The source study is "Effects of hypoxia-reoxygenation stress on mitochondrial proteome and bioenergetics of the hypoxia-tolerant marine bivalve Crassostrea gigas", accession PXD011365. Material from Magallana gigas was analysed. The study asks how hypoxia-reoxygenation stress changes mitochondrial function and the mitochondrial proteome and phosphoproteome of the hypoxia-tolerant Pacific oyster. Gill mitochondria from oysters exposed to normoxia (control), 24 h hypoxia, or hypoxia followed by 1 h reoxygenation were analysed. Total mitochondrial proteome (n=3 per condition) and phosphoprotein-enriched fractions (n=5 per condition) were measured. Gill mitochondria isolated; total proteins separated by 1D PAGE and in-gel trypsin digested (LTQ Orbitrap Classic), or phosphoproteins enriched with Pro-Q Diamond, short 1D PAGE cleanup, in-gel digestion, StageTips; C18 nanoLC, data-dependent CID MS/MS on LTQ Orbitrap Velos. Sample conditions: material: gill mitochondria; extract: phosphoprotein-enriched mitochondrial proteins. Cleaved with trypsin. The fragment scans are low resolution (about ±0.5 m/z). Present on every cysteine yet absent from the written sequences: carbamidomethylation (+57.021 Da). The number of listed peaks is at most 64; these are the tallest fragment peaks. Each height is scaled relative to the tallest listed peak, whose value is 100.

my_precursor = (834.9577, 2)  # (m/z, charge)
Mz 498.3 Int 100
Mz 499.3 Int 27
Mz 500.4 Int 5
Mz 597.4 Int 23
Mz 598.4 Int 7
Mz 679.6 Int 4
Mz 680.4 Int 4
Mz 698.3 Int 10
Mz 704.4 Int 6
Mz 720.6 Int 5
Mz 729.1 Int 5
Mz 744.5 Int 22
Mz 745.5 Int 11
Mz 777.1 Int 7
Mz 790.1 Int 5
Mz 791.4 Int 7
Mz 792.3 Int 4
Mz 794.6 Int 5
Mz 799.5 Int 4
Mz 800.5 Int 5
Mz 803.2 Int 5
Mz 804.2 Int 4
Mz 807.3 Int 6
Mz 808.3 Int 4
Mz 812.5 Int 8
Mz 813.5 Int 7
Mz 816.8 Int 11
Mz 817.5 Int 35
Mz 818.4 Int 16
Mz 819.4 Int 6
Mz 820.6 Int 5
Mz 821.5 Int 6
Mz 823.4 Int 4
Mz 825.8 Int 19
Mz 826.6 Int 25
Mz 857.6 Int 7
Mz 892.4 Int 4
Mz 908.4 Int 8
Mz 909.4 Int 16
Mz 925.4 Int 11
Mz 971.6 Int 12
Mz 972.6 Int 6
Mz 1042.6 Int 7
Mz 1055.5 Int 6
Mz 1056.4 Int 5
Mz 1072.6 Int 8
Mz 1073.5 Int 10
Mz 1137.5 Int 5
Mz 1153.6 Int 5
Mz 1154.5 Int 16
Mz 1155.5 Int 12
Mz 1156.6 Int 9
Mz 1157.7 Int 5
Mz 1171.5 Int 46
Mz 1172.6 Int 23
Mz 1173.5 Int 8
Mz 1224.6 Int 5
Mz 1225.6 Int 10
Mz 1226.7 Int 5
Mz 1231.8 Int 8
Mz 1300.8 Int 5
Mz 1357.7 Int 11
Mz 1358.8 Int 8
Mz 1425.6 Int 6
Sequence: DPVGGSNANLFVPLLR
Est. probability: 0.99
Chemical formula: C75H121N21O22; Bonds covered: 9 of 15; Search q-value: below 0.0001; Measured neutral mass: 1667.901 Da; Order taken from the database: D1-V3, G5-S6, P13-R16
Fragment annotation: y4 (498.3); b12 (1171.5); y4 iso1 (499.3); y5 (597.4); b12 iso1 (1172.6); y6 (744.5); prec-H2O++ (825.8); b12-NH3 (1154.5); y8 (971.6); b12-NH3 iso1 (1155.5); y6 iso1 (745.5); b10 (925.4); y13 (1357.7); y11-H2O (1225.6); b8 (698.3); y10 (1156.6); b10-NH3 (908.4); y13 iso1 (1358.8); b11 (1072.6); b9 (812.5); y5 iso1 (598.4); y9 (1042.6); y7 (857.6); b11-NH3 (1055.5); y8 iso1 (972.6); y12 (1300.8); b12-H2O (1153.6); y10 iso1 (1157.7); b8-H2O (680.4)